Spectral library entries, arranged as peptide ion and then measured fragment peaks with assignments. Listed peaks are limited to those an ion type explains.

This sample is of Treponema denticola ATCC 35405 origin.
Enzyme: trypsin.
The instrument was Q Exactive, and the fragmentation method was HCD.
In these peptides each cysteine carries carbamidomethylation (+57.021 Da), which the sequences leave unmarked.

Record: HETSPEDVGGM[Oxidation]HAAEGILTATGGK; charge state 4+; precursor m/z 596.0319
• 129.103|999 y1-H2O
• 130.087|323 y1-NH3
• 147.113|387 y1
• 173.092|172 y4-NH3^2
• 187.108|234 y2-NH3
• 204.134|193 y2
• 215.140|168 int. LT
• 239.115|183 a2
• 249.099|242 b2-H2O
• 261.156|615 y3
• 267.109|986 b2
• 342.128|356 int. PED
• 362.205|631 y4
• 368.157|222 b3
• 433.241|493 y5
• 437.178|444 b4-H2O
• 455.188|629 b4
• 534.291|973 y6
• 613.331|189 y13^2
• 647.373|584 y7
• 682.784|187 b13^2
• 711.876|169 y16-CH4SO^2
• 743.877|172 y16^2
• 796.314|636 b7
• 811.329|247 b16^2
• 817.484|176 y9
• 1017.560|232 y11
Match probability: 99%

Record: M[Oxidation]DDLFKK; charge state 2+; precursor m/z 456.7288
• 120.081|257 imm(F)
• 129.102|999 y1-H2O
• 130.086|446 y1-NH3
• 147.113|440 y1
• 199.071|51 b2-CH4SO
• 257.197|25 y2-H2O
• 263.070|67 b2
• 275.208|108 y2
• 314.098|130 b3-CH4SO
• 378.097|129 b3
• 422.277|60 y3
• 427.182|59 b4-CH4SO
• 535.364|49 y4
• 765.407|51 y6
Match probability: 99%